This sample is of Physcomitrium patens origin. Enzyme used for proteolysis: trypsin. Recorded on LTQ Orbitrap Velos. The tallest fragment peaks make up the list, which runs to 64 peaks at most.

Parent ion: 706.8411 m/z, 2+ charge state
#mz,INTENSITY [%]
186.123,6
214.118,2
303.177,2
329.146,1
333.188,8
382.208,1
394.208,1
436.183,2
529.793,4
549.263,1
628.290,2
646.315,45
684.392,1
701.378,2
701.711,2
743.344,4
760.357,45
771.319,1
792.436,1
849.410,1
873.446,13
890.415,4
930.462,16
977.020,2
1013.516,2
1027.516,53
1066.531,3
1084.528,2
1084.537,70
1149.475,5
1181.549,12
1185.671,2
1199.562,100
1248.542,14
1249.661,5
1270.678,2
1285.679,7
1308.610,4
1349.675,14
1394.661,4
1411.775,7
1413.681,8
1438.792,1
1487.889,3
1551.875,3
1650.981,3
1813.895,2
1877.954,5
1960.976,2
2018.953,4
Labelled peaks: 333.188: y3 +GTR, 549.263: y5 +TD, 646.315: y6 +P, 760.357: y7 +N, 873.446: y8 +L, 930.462: y9 +G, 1027.516: y10 +P, 1084.537: y11 +G, 1199.562: y12 +D, 214.118: b2 +NV, 329.146: b3 +D, 1066.531: y11-H2O, 1181.549: y12-H2O, 186.123: a2, 382.208: internal-PGLN
Leading candidate: NVDGPGLNPTDGTR
Chance of being right: 99%
Competing matches: n/a
Mods: none
Molecular formula: C57H93N19O23
Monoisotopic mass: 1411.6692 Da
Precursor error: -1.1 ppm
Matched intensity: 75%
Bond coverage: 9 of 13
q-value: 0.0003